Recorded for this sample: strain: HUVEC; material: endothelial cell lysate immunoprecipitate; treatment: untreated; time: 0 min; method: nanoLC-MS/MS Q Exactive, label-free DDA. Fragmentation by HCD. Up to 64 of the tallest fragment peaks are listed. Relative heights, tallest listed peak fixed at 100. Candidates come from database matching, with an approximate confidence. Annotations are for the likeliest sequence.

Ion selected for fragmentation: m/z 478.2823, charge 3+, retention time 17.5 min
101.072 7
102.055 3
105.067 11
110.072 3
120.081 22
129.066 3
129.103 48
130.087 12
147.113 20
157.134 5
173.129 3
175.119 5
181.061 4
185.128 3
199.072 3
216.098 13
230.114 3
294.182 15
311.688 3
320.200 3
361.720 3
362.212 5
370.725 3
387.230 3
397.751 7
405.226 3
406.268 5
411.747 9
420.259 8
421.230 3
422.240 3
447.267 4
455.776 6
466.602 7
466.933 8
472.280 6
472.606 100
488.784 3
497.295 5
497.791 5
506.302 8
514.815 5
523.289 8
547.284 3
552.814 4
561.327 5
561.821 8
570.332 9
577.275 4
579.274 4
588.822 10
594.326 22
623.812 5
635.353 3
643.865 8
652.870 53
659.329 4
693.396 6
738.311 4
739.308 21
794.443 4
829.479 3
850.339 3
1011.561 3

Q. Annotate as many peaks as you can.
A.
imm(Q): 101.072
imm(E): 102.055
imm(F): 120.081
b2 2+: 129.103
y1-NH3: 130.087
y1: 147.113
int(TQ): 230.114
y2: 294.182
b5-NH3 2+: 311.688
b5 2+: 320.200
b6-H2O 2+: 361.720
b6-NH3 2+: 362.212
b6 2+: 370.725
b7-NH3 2+: 411.747
b7 2+: 420.259
y3: 422.240
b8-NH3 2+: 447.267
b8 2+: 455.776
parent-H2O 3+: 472.280
parent-NH3 3+: 472.606
b9-H2O 2+: 497.295
b9-NH3 2+: 497.791
b9 2+: 506.302
y4: 523.289
b10-H2O 2+: 561.327
b10-NH3 2+: 561.821
b10 2+: 570.332
y10 2+: 588.822
y5: 594.326
b11-NH3 2+: 635.353
b11 2+: 643.865
y11 2+: 652.870
y6: 693.396
y7: 794.443

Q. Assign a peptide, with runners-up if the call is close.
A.
  KKRPETVATQFK | high

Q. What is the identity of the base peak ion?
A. The signal at m/z 472.606 is annotated parent-NH3 3+: the whole peptide after loss of ammonia.